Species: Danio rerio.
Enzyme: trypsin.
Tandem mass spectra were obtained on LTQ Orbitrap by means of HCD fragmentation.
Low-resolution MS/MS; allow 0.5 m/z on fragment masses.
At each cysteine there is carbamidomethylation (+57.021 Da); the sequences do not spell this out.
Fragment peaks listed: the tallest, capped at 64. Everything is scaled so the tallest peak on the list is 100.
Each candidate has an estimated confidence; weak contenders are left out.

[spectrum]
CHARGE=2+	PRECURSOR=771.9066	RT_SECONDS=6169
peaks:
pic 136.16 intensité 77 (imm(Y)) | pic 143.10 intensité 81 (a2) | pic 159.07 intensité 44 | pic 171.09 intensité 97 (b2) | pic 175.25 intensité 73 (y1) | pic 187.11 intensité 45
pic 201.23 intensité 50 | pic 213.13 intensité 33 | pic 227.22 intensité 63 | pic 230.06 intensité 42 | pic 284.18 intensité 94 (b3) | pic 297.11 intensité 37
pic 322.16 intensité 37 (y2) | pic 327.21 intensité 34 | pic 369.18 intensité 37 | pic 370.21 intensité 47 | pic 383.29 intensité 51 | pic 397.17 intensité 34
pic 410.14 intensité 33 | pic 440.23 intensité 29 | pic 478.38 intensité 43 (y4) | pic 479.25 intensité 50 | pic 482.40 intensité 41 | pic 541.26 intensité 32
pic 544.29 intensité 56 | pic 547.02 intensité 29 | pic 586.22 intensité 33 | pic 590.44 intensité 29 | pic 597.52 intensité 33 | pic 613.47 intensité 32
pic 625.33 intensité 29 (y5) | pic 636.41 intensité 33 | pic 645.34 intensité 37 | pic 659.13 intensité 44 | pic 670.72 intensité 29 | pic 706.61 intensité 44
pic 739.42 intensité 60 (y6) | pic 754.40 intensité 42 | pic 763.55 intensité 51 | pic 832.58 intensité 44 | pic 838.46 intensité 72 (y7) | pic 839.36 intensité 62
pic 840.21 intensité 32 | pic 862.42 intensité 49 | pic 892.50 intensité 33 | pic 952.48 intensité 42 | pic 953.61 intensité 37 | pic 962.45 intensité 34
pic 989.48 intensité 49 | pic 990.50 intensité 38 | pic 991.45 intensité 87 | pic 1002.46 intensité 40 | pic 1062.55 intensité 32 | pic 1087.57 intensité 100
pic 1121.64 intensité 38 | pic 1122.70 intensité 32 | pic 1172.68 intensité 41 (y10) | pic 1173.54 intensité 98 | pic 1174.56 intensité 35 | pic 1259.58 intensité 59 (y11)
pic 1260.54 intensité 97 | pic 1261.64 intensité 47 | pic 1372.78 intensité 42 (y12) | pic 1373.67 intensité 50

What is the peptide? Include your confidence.
AVLSGNYVNFGVFR (firm)